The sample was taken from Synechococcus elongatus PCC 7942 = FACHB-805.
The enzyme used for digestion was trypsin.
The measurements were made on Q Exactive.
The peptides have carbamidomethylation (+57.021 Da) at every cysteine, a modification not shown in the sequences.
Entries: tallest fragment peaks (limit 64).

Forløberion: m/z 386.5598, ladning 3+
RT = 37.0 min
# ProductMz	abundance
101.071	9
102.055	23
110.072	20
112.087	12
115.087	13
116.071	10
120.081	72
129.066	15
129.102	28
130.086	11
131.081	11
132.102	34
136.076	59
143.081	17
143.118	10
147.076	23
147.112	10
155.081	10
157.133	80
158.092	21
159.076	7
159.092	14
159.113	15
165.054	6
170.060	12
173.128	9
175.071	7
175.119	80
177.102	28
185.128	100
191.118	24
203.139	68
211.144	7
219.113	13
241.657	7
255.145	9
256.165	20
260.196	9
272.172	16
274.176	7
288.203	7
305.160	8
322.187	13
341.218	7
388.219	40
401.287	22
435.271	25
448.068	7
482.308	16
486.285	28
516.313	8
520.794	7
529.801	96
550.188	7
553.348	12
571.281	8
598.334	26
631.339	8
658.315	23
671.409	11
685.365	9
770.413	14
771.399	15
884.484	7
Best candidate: VSAIRDDLIR (confidence 0.99)
Modifications: none
Explained intensity: 23%
Bonds covered: 7 of 9
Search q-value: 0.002
Protein's organism: Synechococcus elongatus
Neutral mass: 1156.658 Da
Fragment annotation: 112.09 imm R-17, 158.09 y(1)-17, 159.11 a(2), 175.12 y(1), 288.20 y(2), 401.29 y(3), 486.29 y(8)^2+, 516.31 y(4), 520.79 y(9)-18^2+, 529.80 y(9)^2+, 631.34 y(5), 770.41 y(6)-17